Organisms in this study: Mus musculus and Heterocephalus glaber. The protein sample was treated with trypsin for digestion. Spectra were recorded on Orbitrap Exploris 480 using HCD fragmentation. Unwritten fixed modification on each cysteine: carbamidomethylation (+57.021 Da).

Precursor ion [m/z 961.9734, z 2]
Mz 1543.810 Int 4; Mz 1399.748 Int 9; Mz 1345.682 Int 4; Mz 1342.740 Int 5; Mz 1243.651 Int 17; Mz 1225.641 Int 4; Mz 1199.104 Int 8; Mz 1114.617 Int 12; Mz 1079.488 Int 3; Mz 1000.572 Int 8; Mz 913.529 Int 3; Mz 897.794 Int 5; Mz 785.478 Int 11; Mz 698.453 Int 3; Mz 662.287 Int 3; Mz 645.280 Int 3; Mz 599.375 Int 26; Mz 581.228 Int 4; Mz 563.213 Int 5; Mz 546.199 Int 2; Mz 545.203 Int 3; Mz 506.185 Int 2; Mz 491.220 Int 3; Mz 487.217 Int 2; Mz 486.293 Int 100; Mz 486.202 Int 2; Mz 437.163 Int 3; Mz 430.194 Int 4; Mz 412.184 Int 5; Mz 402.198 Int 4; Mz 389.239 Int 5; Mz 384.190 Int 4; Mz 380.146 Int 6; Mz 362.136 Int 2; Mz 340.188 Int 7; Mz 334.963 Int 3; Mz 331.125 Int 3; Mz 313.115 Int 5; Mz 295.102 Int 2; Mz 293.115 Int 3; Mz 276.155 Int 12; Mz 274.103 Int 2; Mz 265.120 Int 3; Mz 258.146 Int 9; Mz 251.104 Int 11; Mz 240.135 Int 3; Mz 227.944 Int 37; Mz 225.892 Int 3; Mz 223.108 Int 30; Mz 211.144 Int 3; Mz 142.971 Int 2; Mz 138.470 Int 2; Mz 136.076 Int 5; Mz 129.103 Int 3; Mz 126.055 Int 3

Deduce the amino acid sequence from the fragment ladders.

Since the precursor at m/z 961.9734 has charge 2+, its neutral mass is 1921.932 Da.

From the C-terminus, the y series, with water plus one proton (19.018) as its origin:
y2 276.155: +257.137 = tentatively E + K, or R + T, order unknown
y3 389.239: +113.084 = L/I
y4 486.293: +97.054 = P
y5 599.375: +113.082 = L/I
y6 698.453: +99.078 = V
y7 785.478: +87.025 = S
y8 913.529: +128.051 = Q
y9 1000.572: +87.043 = S
y10 1114.617: +114.045 = N
y11 1243.651: +129.034 = E
y(n) 1399.748: +156.097 = tentatively R, or G + V, order unknown
y(n) 1543.810: +144.062 = tentatively G + S, order unknown
From the last y ion to the intact peptide (MH+): 379.13 = residues not identified by this step

The b series goes from the N-terminus, and its starting value is a proton (1.007):
b2 251.104: +250.097 = tentatively S + Y, order unknown
b3 380.146: +129.042 = E
b4 437.163: +57.017 = G
b6 581.228: +144.065 = tentatively G + S, order unknown

Between the cleavages of b 437.163 and y 1399.748, by the precursor mass: 87.04 = S
Between the cleavages of b 581.228 and y 1399.748, by the precursor mass: 57.03 = G
Between the cleavages of b 581.228 and y 1243.651, by the precursor mass: 99.07 = V

From these steps alone: [250.097 Da]EGSGVENSQSVLPL[257.137 Da]. L is written for L/I.

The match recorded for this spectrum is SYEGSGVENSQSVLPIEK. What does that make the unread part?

- SY: calculated 250.095, observed 250.097
- EK: calculated 257.138, observed 257.137
Whole peptide: calculated 1921.927 Da, measured 1921.932.

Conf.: 99%
Assigned peaks:
m/z 486.293: y4
m/z 223.108: a2
m/z 599.375: y5
m/z 1243.651: y11
m/z 1114.617: y10
m/z 276.155: y2
m/z 251.104: b2
m/z 785.478: y7
m/z 1399.748: y13
m/z 258.146: y2-H2O
m/z 1000.572: y9
m/z 340.188: int PIE
m/z 380.146: b3
m/z 389.239: y3
m/z 1342.740: y12
m/z 136.076: immonium Y
m/z 563.213: b6-H2O
m/z 313.115: int ENS-H2O
m/z 581.228: b6
m/z 430.194: int VENS
m/z 402.198: int SQSV
m/z 1543.810: y15
m/z 1225.641: y11-H2O
m/z 129.103: y1-H2O
m/z 437.163: b4
m/z 913.529: y8
m/z 698.453: y6
m/z 211.144: int LP
m/z 293.115: int YE
m/z 265.120: int YE-CO
m/z 331.125: int ENS
m/z 662.287: b7-H2O
m/z 274.103: int EGS
m/z 362.136: b3-H2O
m/z 506.185: b5-H2O